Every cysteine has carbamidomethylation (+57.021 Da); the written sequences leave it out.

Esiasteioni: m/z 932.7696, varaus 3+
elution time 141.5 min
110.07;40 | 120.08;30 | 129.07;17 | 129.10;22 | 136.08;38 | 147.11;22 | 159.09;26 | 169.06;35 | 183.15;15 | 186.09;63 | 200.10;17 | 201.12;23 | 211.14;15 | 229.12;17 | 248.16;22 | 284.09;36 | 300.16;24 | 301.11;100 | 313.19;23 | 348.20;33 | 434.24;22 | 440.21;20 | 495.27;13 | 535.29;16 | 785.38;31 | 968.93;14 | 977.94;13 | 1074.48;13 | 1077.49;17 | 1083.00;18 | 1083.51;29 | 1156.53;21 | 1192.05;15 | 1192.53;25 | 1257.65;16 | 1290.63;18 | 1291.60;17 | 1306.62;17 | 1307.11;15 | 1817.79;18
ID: GQDLAFPLHPDWQVDYESYTWTK (confidence 99%)
Mods: none
Chemical formula: C131H178N30O39
Mass error: +0.1 ppm
Intensity explained: 83%
Bonds covered: 15 of 22
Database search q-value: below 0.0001
From protein: Elongation factor-1 gamma (DPMN_094530, A0A9D4L4W7)
Protein positions: 303-325
Observed mass: 2795.287 Da
Ions assigned: b3 (301.11) | b2 (186.09) | immonium H (110.07) | immonium Y (136.08) | b3-NH3 (284.09) | b2-NH3 (169.06) | int(PLH) (348.20) | y6 (785.38) | immonium F (120.08) | immonium W (159.09) | y9 (1192.53) | int(DLA) (300.16) | int(DL-CO) (201.12) | y3 (434.24) | y1-H2O (129.10) | y1 (147.11) | y2 (248.16) | y18++ (1156.53) | y17++ (1083.00) | y14 (1817.79) | y10 (1291.60) | y8 (1077.49) | int(DL) (229.12) | y4 (535.29) | int(PL) (211.14) | y19++ (1192.05) | int(PL-CO) (183.15) | y15-H2O++ (968.93) | y15++ (977.94) | int(FPLH) (495.27) | y17-NH3++ (1074.48)

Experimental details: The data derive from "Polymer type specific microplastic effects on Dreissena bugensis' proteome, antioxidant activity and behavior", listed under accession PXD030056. This sample is of Dreissena rostriformis bugensis origin. Sample details: material: digestive gland. For digestion, trypsin was used. For these measurements the instrument was Q Exactive HF-X.